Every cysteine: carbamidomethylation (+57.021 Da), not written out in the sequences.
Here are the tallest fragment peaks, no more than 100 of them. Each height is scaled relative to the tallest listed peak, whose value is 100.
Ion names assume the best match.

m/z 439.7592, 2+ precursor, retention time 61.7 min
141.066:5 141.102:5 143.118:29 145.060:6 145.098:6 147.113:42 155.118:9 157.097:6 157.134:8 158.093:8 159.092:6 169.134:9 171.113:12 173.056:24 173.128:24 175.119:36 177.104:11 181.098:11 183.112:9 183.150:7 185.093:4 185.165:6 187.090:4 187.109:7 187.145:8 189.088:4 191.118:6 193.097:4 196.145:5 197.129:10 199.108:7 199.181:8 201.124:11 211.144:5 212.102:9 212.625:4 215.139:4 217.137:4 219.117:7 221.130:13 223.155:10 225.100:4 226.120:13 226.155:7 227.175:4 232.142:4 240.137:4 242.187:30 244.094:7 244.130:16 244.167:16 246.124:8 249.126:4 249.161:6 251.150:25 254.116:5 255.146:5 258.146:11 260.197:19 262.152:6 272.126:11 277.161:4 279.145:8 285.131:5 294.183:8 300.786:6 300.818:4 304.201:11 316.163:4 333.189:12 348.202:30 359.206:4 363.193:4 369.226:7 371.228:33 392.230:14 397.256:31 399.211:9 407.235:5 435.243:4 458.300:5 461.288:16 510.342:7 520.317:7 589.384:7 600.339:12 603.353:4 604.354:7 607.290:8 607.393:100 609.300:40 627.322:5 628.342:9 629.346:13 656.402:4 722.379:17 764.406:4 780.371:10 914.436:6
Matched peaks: 147.113 y1 | 260.197 y2 | 397.256 y3 | 510.342 y4 | 607.393 y5 | 304.201 y5++ | 173.056 b2 | 272.126 b3 | 242.187 y2-H2O | 254.116 b3-H2O | 145.060 a2 | 244.130 a3 | 348.202 internal PIH | 461.288 internal PIHL
Candidate peptides:
#1 DGVPIHLK	99%
PTMs: none
Formula: C40H67N11O11
Error: +1.9 ppm
Matched intensity: 31%
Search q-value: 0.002
Specificity: one end was not made by the enzyme
Order not fixed by the main ion series: D1-G2

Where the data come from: The specimen is from Rattus norvegicus. Experimental condition: strain: Sprague-Dawley; material: liver; treatment: disulfiram; dose: 100 mg/kg body weight; medium: standard diet; time: 12 weeks. The peptides result from digestion with trypsin. Instrument used: Q Exactive. Fragmentation used: HCD.